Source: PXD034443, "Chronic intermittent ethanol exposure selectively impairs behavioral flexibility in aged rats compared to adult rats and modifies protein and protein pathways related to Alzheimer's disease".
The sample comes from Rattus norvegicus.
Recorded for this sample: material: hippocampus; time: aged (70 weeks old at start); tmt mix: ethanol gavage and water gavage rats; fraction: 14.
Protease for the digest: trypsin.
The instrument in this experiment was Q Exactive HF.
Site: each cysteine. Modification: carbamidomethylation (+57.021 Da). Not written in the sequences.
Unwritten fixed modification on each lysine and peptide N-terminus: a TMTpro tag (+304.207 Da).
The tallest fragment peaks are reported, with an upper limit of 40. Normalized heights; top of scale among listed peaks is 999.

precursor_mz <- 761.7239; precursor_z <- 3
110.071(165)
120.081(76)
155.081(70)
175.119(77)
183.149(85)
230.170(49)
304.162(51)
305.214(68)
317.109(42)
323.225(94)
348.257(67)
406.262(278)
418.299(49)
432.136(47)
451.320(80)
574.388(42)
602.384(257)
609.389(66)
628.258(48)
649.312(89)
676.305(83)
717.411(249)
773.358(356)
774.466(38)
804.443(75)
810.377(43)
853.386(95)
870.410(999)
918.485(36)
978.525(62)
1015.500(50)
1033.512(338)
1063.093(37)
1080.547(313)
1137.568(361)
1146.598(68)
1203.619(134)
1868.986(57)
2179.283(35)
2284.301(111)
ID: TPVDSNDLGPLPPGWEER - 0.99
Matched intensity: 77%; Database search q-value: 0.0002; Residues the ladder does not order: P2-V3, P10-L11, G14-E16
Peak assignments:
110.071(165) [none]
120.081(76) [none]
155.081(70) [internal GP]
175.119(77) [y1+]
183.149(85) [none]
230.170(49) [none]
304.162(51) [y2+]
305.214(68) [whole tag]
317.109(42) [internal DSN]
323.225(94) [none]
348.257(67) [none]
406.262(278) [b1+]
418.299(49) [none]
432.136(47) [internal DSND]
451.320(80) [none]
574.388(42) [a3+]
602.384(257) [b3+]
609.389(66) [none]
628.258(48) [internal PVDSND]
649.312(89) [none]
676.305(83) [y5+]
717.411(249) [b4+]
773.358(356) [y6+]
774.466(38) [none]
804.443(75) [b5+]
810.377(43) [none]
853.386(95) [y7-NH3+]
870.410(999) [y7+]
918.485(36) [b6+]
978.525(62) [none]
1015.500(50) [b7-H2O+]
1033.512(338) [b7+]
1063.093(37) [none]
1080.547(313) [y9+]
1137.568(361) [y10+]
1146.598(68) [b8+]
1203.619(134) [b9+]
1868.986(57) [none]
2179.283(35) [none]
2284.301(111) [none]